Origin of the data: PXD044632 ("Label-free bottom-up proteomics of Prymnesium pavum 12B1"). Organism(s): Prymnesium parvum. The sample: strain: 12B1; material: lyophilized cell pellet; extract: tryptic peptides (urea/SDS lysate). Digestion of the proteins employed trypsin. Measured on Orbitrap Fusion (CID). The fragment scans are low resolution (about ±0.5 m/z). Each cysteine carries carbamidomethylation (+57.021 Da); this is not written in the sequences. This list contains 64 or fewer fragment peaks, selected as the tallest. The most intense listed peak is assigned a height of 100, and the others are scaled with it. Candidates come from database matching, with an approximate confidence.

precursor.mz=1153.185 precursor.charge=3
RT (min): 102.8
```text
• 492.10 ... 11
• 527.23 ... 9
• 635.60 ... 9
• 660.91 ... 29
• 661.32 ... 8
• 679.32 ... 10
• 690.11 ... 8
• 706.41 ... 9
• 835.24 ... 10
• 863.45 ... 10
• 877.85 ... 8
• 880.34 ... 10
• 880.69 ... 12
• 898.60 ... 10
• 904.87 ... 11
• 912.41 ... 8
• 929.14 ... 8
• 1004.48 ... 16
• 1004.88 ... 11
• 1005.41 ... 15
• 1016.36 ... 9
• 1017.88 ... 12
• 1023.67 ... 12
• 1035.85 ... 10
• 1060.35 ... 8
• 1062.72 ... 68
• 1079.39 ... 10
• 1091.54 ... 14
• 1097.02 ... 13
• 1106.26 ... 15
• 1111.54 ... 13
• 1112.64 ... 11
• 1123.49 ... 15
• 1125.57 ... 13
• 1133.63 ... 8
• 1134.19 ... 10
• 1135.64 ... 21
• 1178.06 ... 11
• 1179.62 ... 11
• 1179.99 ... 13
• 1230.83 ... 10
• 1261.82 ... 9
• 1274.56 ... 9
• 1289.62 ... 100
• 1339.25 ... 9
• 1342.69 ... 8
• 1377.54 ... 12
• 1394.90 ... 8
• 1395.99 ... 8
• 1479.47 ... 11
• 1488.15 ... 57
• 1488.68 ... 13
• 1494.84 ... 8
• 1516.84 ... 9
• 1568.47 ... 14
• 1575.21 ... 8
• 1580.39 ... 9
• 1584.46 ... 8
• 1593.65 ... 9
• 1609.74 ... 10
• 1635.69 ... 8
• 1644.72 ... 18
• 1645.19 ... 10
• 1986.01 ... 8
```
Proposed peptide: AAEPNPSNVPCVDEICDDAEPVKEDIPWYK (confidence 0.90)
Matched intensity: 34%; Bonds covered: 8 of 29; Peptide ends: one end was not made by the enzyme; Order not shown by the fragments: A1-E3, P4-N5, P6-N8, P10-V12, D13-C16, D17-E20, P21-D25, I26-K30
Annotation: {"706.41": "y5", "1274.56": "y10", "1111.54": "y18++", "1289.62": "y21++", "1339.25": "y22++", "1488.15": "y25++", "1062.72": "y27+++", "880.34": "b9", "877.85": "b16++", "863.45": "b9-NH3", "1593.65": "b15 or y27++"}